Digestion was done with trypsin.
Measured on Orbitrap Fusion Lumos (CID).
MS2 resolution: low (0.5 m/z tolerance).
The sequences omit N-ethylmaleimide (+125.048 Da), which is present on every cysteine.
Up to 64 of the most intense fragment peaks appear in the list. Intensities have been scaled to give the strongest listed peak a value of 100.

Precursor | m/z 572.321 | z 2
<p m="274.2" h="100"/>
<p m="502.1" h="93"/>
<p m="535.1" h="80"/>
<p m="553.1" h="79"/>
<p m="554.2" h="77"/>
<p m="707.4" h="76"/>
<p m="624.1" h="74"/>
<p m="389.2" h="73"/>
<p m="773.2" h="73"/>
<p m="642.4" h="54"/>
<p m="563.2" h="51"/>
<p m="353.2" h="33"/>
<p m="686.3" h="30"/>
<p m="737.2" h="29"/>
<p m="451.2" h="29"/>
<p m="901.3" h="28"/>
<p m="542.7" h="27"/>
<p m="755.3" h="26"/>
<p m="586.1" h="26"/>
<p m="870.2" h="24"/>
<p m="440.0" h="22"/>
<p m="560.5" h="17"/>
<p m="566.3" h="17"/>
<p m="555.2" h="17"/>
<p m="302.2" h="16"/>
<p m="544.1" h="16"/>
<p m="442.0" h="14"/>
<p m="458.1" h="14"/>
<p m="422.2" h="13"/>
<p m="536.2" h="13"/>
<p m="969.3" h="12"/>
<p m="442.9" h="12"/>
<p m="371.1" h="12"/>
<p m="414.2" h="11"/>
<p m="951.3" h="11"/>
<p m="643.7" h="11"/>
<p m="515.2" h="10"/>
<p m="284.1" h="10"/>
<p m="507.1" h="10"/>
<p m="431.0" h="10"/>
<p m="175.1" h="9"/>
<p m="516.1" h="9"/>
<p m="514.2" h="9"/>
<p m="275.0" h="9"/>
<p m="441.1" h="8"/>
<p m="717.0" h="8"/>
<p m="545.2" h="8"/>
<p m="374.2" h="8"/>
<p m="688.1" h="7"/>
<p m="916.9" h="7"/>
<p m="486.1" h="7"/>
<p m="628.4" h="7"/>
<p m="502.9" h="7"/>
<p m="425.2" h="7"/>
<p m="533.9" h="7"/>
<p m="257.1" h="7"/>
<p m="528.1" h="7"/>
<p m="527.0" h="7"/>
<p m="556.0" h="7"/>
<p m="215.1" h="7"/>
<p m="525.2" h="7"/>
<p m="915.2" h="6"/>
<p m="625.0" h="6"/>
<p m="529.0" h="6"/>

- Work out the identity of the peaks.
  - y2, 274.2
- y4, 502.1
- b5-18, 553.1
- b6-18, 624.1
- y3, 389.2
- y7, 773.2
- b6, 642.4
- prec-18^2, 563.2
- y6, 686.3
- b7-18, 737.2
- y8^2, 451.2
- y8, 901.3
- b7, 755.3
- b8, 870.2
- b4-18, 440.0
- b4, 458.1
- b9, 969.3
- b3, 371.1
- b9-18, 951.3
- y1, 175.1
- y2-17, 257.1
- a2, 215.1
- b6-18 M+1, 625.0

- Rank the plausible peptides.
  {"ELQSLALDVR": "firm"}

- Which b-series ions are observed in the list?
  b3, b4, b6, b7, b8 and b9.

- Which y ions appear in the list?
  y1, y2, y3, y4, y6, y7 and y8.

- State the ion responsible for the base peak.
  mz=274.2; ion=y2; description=the last 2 residues (VR), charge 1+

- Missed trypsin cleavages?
  None.